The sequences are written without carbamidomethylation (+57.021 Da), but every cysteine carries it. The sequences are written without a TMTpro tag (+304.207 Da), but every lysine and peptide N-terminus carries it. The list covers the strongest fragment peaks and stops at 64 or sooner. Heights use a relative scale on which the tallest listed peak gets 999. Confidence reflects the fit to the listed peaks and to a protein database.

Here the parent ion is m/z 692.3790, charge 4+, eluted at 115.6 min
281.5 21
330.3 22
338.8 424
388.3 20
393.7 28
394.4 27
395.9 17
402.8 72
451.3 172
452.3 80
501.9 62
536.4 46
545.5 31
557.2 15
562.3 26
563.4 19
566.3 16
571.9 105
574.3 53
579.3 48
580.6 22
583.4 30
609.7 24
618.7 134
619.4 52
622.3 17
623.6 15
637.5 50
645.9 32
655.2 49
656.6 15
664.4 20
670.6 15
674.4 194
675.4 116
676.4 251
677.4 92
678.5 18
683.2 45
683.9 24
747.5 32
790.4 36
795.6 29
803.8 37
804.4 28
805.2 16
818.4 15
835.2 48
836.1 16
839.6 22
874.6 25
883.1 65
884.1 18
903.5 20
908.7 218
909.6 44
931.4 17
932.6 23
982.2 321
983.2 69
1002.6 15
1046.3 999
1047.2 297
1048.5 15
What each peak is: 451.3 y1, 579.3 y2, 676.4 y3, 338.8 y3^2, 804.4 y4, 618.7 y7^2, 747.5 y9^2, 839.6 y11^2, 883.1 y12^2, 932.6 y13^2, 790.4 b4, 903.5 b5, 637.5 b9^2, 835.2 b12^2, 908.7 b13^2, 982.2 b14^2, 1046.3 b15^2, 562.3 y2-17, 677.4 y3 M+1
Match: ELNELVSAIEEHFFQPQK (confidence 99%)
Elemental formula: C114[13C]14H198N26[15N]4O37; Calculated mass: 2765.4885 Da; Explained intensity: 61%; Cleavages seen: 12 of 17; Observed mass: 2765.487 Da; Residues whose order the peaks leave open: E1-E4, A8-I9

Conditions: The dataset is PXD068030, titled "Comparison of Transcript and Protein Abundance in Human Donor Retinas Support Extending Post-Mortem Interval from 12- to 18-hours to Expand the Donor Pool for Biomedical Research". Source species: Homo sapiens. Sample conditions: material: retina (macular punch inferior to fovea); mixed in multiplex: post-mortem interval 12 h and 18 h, 7 donors; fraction: high pH fraction 32% acetonitrile. Digest: trypsin. How were the spectra acquired? On Orbitrap Eclipse, using CID. Fragment masses are of low resolution, good to about 0.5 m/z.